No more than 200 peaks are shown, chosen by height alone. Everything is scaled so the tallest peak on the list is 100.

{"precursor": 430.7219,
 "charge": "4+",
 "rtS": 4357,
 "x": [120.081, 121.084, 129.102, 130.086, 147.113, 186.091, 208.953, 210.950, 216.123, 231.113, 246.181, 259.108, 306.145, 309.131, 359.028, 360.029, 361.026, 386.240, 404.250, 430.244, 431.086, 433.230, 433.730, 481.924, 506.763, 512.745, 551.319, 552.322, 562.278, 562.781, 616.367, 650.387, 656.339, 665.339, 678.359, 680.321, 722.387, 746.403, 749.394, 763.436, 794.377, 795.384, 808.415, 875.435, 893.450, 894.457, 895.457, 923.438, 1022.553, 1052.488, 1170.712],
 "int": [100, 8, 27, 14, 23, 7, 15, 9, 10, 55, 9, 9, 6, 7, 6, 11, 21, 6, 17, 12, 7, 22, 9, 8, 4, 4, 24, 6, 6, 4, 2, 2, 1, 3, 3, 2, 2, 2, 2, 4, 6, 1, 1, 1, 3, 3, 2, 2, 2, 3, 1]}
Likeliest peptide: EFGGGHIKDEVFGTVK [very strong, 99%]
Modifications: none
Bonds covered: 8 of 15
Taxon: Homo sapiens
Peak identities: 147.113 = y1 +K, 246.181 = y2 +V, 404.250 = y4 +GT, 551.319 = y5 +F, 650.387 = y6 +V, 894.457 = y8 +DE, 1022.553 = y9 +K, 722.387 = y14(2+), 481.924 = y14(3+), 129.102 = y1-H2O, 130.086 = y1-NH3, 386.240 = y4-H2O, 259.108 = b2-H2O, 680.321 = b7-H2O, 808.415 = b8-H2O, 923.438 = b9-H2O, 1052.488 = b10-H2O, 306.145 = a3, 309.131 = GGGH internal, 120.081 = immonium F, 121.084 = immonium F M+1, 552.322 = y5 M+1, 895.457 = y8 M+1

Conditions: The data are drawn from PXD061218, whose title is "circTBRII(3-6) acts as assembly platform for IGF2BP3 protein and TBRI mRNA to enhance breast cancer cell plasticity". Species sampled: Homo sapiens. Proteins were cut into peptides with trypsin. Which instrument and fragmentation? Orbitrap Exploris 480 and HCD.